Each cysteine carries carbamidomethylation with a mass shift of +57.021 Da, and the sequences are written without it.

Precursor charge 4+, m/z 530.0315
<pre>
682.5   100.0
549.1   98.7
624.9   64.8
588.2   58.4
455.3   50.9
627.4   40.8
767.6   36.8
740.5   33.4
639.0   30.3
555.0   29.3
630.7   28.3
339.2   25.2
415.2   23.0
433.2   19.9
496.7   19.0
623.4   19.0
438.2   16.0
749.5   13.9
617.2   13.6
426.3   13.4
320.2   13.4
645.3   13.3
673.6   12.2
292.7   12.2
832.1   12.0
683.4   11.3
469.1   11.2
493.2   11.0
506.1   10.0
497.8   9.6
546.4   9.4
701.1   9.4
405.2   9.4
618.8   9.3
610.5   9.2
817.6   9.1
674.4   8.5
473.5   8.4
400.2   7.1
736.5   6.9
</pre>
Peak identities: b3-NH3 = 339.2; b4-NH3 = 438.2; b4 = 455.3; y13³⁺ = 493.2; y8²⁺ = 496.7; y16³⁺ = 588.2; y10²⁺ = 610.5; b6-H2O = 623.4; b12²⁺ = 627.4; y11²⁺ = 639.0; y12²⁺ = 682.5; b13²⁺ = 701.1; b7-H2O = 736.5; b14-H2O²⁺ = 749.5; y14²⁺ = 767.6; y15²⁺ = 832.1
Rank 1: QVQVEGLSGNIKFDQNGKR
Estimated confidence: 0.99
Other possibilities: n/a
Formula: C90H149N29O30
Theoretical neutral mass: 2116.1025 Da
Intensity explained: 49%
Bond coverage: 10 of 18
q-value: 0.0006
Order not shown by the fragments: Q1-Q3, N10-I11, D14-R19

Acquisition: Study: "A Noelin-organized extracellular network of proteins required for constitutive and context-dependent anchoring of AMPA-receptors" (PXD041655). The study covers Mus musculus and Rattus norvegicus. Experimental condition: method: Orbitrap Elite, nanoLC-MS/MS, CID top-10, positive; genotype: Noelin-1/2/3 triple knockout; treatment: affinity purification with anti-GluA1-4 antibody mix. The peptides result from digestion with trypsin. Fragmentation = CID. Expect fragment mass errors of up to 0.5 m/z.